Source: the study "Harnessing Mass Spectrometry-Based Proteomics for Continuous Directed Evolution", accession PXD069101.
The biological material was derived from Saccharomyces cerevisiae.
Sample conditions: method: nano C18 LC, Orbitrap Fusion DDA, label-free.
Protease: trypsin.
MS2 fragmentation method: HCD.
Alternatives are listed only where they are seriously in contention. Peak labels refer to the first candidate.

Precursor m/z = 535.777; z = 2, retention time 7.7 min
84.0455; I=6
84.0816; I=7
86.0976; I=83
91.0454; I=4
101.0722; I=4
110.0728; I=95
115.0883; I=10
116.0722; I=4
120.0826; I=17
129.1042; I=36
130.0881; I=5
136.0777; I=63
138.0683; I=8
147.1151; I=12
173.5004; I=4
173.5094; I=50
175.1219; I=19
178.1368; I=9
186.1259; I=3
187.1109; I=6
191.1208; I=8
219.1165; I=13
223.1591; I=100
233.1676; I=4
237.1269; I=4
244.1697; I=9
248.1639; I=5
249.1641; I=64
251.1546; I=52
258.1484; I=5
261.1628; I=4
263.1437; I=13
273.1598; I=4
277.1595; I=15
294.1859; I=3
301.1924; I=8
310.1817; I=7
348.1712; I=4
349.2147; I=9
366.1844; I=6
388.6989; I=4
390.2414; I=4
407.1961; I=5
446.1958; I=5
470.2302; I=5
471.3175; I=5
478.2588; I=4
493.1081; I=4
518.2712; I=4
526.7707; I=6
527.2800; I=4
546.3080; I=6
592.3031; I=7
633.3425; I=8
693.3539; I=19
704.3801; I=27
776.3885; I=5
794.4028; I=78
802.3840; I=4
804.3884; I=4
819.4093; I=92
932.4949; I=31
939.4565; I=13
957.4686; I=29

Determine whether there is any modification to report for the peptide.
No modifications to list.

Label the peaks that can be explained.
147.1151 is y1 +K; 248.1639 is y2 +T; 349.2147 is y3 +T; 478.2588 is y4 +E; 592.3031 is y5 +N; 693.3539 is y6 +T; 794.4028 is y7 +T; 957.4686 is y8 +Y; 277.1595 is b2 +IY; 129.1042 is y1-H2O; 130.0881 is y1-NH3; 776.3885 is y7-H2O; 388.6989 is y7-H2O²⁺; 939.4565 is y8-H2O; 470.2302 is y8-H2O²⁺; 249.1641 is a2; 526.7707 is p-H2O²⁺; 446.1958 is internal-TTNE; 84.0455 is imm(E-H2O); 84.0816 is imm(K-NH3); 86.0976 is imm(L/I); 136.0777 is imm(Y)

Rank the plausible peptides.
IYTTNETTK
P(correct): 99%